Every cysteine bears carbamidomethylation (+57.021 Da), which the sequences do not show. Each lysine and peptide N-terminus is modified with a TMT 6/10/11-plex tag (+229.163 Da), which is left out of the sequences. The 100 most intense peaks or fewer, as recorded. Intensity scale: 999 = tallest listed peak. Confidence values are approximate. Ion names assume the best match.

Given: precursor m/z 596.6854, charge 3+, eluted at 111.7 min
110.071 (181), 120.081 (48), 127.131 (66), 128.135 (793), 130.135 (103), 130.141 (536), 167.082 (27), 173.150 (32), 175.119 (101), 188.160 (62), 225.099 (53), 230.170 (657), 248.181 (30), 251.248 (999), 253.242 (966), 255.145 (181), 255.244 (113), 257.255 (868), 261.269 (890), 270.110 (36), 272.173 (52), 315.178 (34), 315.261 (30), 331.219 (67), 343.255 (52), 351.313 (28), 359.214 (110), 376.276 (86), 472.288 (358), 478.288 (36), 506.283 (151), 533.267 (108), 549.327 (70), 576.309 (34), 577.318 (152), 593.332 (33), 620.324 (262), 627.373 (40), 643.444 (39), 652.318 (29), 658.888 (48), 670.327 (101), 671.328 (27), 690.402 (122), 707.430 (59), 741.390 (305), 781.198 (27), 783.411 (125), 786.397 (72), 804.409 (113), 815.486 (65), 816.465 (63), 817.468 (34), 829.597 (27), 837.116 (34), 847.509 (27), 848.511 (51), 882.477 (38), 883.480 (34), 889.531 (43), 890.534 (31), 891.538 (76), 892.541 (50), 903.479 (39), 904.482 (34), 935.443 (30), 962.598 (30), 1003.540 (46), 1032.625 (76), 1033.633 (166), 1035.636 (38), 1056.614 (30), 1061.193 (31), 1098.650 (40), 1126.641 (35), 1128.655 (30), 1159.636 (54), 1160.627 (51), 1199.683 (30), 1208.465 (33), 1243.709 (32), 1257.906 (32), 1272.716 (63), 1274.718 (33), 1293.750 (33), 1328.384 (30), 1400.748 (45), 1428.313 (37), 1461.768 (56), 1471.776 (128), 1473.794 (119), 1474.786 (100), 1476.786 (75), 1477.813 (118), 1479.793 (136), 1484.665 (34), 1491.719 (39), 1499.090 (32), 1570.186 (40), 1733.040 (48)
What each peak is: 175.119 y1, 272.173 y2, 472.288 y4, 741.390 y7, 1098.650 y8, 359.214 b1, 506.283 b2, 577.318 b3, 690.402 b4, 658.888 b8^2, 255.145 y2-NH3, 331.219 a1, 478.288 a2, 549.327 a3, 120.081 imm F, 230.170 cleaved tag, 127.131 reporter, 128.135 reporter, 130.135 reporter, 130.141 reporter
Possible sequences:
1. EFAIKPGDISPR, probability 99%
Chemical formula: C76[13C]8H136N18[15N]2O22 | Calculated mass: 1787.0347 Da | Bond coverage: 8 of 11 | From protein: Adenosine deaminase (MGAL_10B079906, A0A8B6FHJ8) | Location: 111-122 | Precursor neutral mass: 1787.034 Da

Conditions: This sample is of Mytilus galloprovincialis origin. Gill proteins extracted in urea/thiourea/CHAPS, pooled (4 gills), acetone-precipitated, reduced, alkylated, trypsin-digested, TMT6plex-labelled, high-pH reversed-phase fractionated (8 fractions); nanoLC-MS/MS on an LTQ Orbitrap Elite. Sample conditions: run type: fraction series; material: gills; mixed conditions: control, solvent control (acetone) and TDCPP 10 µg/L at 7 and 28 days; extract: high pH reversed-phase peptide fraction; fraction: fraction 6. Protease used: trypsin. The measurements were made on LTQ Orbitrap Elite.